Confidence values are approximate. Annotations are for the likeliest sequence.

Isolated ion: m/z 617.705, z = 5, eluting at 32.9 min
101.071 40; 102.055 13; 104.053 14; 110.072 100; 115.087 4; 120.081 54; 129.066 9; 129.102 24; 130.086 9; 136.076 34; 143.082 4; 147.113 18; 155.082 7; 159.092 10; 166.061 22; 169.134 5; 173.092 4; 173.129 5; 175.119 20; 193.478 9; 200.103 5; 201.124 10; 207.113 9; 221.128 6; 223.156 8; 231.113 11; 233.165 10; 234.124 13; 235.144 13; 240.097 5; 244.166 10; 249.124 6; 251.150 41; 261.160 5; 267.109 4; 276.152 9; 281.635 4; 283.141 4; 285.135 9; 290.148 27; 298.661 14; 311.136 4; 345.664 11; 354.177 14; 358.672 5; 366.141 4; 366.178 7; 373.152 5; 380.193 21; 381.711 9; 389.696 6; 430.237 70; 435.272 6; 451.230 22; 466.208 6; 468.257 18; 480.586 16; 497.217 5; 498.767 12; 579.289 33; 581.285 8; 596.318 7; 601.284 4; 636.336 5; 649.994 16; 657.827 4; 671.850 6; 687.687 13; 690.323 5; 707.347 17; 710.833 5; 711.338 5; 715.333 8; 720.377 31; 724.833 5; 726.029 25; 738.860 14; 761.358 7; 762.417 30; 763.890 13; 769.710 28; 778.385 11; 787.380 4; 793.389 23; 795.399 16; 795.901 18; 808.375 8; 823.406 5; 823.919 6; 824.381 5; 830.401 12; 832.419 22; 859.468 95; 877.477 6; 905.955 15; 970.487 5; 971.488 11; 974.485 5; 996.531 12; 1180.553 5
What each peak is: 175.119 (y1), 435.272 (y3), 762.417 (y6), 381.711 (y6++), 859.468 (y7), 430.237 (y7++), 996.531 (y8), 498.767 (y8++), 636.336 (y10++), 671.850 (y11++), 720.377 (y12++), 480.586 (y12+++), 763.890 (y13++), 832.419 (y14++), 905.955 (y15++), 974.485 (y16++), 649.994 (y16+++), 687.687 (y17+++), 726.029 (y18+++), 769.710 (y19+++), 793.389 (y20+++), 251.150 (b2), 380.193 (b3), 451.230 (b4), 579.289 (b5), 290.148 (b5++), 707.347 (b6), 354.177 (b6++), 778.385 (b7), 389.696 (b7++), 711.338 (b12++), 281.635 (b5-NH3++), 690.323 (b6-NH3), 345.664 (b6-NH3++), 761.358 (b7-NH3), 223.156 (a2), 200.103 (int. AQ), 233.165 (int. FI-CO), 261.160 (int. FI), 267.109 (int. HE), 285.135 (int. HF), 366.178 (int. DIH), 466.208 (int. HEAQ), 497.217 (int. MDIH), 581.285 (int. PAFQH), 101.071 (immonium Q), 102.055 (immonium E), 104.053 (immonium M), 110.072 (immonium H), 120.081 (immonium F)
Potential peptides:
  IHEAQQAMDIHFHSPAFQHPPTEFIR (99%)
Mods: none
Explained intensity: 68%
From protein: Clusterin (CLU, P10909)
Protein positions: 251-276
Precursor neutral mass: 3083.489 Da

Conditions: Sample: Homo sapiens. Fragmentation type: HCD.